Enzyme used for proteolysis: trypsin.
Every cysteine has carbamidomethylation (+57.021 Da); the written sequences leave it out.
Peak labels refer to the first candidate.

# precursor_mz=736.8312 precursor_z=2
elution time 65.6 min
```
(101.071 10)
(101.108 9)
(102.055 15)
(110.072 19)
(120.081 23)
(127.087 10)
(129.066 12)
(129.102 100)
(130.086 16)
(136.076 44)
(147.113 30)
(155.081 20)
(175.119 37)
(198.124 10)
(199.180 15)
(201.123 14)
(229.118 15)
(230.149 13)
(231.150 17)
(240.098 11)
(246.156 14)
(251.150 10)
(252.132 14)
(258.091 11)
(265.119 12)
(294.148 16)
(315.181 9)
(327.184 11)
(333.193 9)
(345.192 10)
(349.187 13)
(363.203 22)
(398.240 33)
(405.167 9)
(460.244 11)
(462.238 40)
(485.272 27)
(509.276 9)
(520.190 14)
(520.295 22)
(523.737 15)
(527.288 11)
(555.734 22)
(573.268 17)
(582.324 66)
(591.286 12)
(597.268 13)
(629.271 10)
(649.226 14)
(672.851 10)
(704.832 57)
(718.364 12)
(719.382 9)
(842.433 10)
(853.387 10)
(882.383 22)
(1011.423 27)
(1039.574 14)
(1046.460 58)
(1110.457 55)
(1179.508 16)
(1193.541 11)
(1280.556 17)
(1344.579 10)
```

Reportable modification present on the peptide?
Yes, namely oxidation on M11.

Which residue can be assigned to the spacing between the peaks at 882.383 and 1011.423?
Observed difference: 129.040. Matching residue: glutamate (E). Residue mass: 129.043.

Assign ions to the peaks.
147.11 -> y(1), 294.15 -> y(2), 462.24 -> y(4), 591.29 -> y(5), 853.39 -> y(7), 1110.46 -> y(9), 555.73 -> y(9)^2+, 629.27 -> y(10)^2+, 1344.58 -> y(11), 363.20 -> b(3), 882.38 -> b(7), 1011.42 -> b(8), 1179.51 -> b(10), 129.10 -> y(1)-H2O, 130.09 -> y(1)-NH3, 230.15 -> y(2)-CH4SO, 398.24 -> y(4)-CH4SO, 573.27 -> y(5)-H2O, 1046.46 -> y(9)-CH4SO, 523.74 -> y(9)-CH4SO^2+, 597.27 -> y(10)-CH4SO^2+, 1280.56 -> y(11)-CH4SO, 198.12 -> b(2)-H2O, 345.19 -> b(3)-H2O, 101.11 -> a(1), 704.83 -> parent-CH4SO^2+, 520.19 -> int(PCFD), 649.23 -> int(PCFDE), 102.06 -> imm(E), 120.08 -> imm(F)

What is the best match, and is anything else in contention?
KSFPCFDEPAM(+15.99)K - 99%